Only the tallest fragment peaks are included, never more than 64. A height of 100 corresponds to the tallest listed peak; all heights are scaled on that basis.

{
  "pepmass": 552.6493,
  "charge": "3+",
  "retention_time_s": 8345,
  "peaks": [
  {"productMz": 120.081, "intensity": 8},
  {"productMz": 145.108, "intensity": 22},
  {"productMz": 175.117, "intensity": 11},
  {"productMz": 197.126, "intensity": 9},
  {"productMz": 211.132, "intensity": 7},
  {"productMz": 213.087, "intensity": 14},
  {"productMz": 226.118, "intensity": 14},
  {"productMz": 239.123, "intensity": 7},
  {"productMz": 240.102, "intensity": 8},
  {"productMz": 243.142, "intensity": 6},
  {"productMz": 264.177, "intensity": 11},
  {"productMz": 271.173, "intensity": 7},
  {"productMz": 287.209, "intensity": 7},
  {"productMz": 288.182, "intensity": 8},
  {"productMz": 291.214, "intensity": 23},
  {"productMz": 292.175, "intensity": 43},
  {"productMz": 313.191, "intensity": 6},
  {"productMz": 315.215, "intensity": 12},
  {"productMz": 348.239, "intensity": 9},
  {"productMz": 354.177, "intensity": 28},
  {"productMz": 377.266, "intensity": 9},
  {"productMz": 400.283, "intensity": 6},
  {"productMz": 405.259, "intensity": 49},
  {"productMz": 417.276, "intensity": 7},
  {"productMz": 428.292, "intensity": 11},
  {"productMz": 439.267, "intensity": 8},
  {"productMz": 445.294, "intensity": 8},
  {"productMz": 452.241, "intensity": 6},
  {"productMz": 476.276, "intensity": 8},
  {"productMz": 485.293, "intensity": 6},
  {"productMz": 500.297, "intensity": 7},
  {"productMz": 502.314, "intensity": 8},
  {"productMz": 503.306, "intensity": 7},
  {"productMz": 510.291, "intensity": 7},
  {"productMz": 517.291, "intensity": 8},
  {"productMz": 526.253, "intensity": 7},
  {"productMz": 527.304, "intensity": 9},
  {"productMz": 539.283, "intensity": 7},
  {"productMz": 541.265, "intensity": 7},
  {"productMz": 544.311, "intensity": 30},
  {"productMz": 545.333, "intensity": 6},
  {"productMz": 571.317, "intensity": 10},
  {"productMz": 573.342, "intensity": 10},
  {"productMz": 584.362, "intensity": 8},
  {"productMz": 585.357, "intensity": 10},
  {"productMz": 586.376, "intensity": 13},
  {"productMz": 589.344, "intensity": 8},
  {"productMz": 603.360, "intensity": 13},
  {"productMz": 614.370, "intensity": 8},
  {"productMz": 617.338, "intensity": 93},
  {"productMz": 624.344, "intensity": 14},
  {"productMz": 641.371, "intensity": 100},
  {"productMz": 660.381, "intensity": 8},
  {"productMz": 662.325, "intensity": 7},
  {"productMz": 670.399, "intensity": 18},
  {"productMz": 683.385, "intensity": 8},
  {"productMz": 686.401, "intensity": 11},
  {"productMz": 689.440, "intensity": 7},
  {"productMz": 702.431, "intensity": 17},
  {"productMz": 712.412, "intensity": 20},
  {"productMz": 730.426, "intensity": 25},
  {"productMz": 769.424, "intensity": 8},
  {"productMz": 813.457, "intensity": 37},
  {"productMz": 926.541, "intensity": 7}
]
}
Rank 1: [iTRAQ4plex]-FLPDLLTAPQQIR
P(correct): 99%
Next best: none close
Mods: an iTRAQ 4-plex tag on the N-terminus
Mass error: -16.1 ppm
Share of listed intensity explained: 60%
Bond coverage: 10 of 12
From protein: UDP-N-acetylmuramate--L-alanine ligase (murC, B5ELC2)
Taxon: Acidithiobacillus ferrooxidans
Fragment ions:
641.371	y5
617.338	b4
405.259	b2
292.175	b1
813.457	y7
544.311	y4
354.177	internal-PQQ
730.426	b5
145.108	tag ion
712.412	y6
702.431	a5
624.344	y5-NH3
213.087	internal-PD
226.118	internal-PQ
175.117	y1
377.266	a2
589.344	a4
120.081	immonium F
502.314	b3
926.541	y8
271.173	y2-NH3

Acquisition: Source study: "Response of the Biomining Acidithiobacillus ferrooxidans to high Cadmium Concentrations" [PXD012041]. Derived from Acidithiobacillus ferrooxidans ATCC 53993. The sample: strain: ATCC 53993; material: cells; itraq mix: control (114), adapted to 100 mM CdSO4 (115), 60 min shock in 75 mM CdSO4 (116). Proteins were cut into peptides with trypsin. The peptides were measured on TripleTOF 5600.